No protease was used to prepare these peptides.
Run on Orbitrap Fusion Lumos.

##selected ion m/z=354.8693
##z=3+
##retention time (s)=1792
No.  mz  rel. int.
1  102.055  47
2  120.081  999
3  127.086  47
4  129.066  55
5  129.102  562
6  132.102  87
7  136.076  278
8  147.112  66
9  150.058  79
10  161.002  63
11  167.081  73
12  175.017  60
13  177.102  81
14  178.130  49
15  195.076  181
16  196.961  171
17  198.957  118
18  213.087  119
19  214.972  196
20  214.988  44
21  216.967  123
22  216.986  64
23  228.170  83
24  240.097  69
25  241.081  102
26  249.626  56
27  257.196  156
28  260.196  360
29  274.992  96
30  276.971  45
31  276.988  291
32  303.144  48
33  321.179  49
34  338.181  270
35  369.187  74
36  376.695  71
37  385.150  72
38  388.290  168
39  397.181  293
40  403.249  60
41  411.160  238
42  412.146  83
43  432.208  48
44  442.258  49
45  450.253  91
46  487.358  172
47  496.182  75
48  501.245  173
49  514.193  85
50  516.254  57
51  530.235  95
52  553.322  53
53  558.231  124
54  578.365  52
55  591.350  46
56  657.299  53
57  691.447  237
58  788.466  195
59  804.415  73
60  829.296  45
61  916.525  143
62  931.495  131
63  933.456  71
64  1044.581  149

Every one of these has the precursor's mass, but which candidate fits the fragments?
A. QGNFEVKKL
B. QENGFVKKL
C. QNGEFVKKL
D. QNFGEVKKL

Answer: B (QENGFVKKL).

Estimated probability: 99%
Peak annotations: Imm-F at 120.081; y2 at 260.196; b4-18 at 411.160; y6 at 691.447; y7-17 at 788.466; y4 at 487.358; y3 at 388.290; y8-18 at 916.525; b8 at 931.495; b5-18 at 558.231; b2-17 at 241.081; y1 at 132.102; b4-17 at 412.146; b2-18 at 240.097; y7^2 at 403.249; b6-18 at 657.299; Imm-E at 102.055